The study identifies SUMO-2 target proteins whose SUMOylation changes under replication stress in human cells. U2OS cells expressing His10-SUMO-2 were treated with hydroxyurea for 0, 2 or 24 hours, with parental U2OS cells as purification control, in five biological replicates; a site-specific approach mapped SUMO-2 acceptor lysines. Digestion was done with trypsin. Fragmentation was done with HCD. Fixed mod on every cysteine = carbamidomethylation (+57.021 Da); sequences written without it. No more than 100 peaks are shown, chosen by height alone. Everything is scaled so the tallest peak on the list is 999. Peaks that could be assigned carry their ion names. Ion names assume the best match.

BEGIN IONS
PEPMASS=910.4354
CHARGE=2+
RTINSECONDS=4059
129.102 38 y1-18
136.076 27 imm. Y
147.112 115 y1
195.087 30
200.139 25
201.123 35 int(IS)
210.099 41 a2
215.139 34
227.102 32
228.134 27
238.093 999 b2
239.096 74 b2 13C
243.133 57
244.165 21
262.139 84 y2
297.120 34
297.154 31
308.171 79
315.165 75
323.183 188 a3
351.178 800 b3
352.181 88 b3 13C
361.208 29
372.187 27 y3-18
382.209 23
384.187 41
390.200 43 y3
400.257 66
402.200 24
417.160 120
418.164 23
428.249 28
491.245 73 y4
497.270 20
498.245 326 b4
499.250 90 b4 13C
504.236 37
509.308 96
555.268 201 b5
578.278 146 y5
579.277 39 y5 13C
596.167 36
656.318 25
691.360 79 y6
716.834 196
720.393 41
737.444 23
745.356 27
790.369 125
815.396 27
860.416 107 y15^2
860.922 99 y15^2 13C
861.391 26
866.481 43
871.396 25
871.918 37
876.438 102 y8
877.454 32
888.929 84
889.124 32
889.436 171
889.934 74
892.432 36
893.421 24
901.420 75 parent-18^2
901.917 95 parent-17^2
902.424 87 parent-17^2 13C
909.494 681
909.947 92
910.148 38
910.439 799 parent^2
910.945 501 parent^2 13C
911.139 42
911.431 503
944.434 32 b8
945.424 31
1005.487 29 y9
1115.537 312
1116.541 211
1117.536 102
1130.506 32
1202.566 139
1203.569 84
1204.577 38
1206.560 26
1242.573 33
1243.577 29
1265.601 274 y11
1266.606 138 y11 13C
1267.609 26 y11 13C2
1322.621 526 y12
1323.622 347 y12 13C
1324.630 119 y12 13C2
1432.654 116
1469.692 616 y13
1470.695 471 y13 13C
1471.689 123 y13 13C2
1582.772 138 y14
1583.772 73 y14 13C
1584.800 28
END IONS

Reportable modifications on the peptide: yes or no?
Modified: yes (carbamylation on the N-terminus).

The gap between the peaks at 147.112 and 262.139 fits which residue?
The spacing of 115.027 matches aspartate (D), whose residue mass is 115.027.

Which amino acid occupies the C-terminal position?
Residue: lysine (K).

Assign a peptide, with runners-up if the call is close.
- [+43.0058]-GHIFGPYEGQISTQDK - very high, 99%

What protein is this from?
PR domain-containing protein 11 (PRDM11, Q9NQV5), residues 173 to 188.

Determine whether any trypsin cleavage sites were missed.
No, none.

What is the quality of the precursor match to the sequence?
With a calculated m/z of 910.4341, the error comes to +1.4 ppm.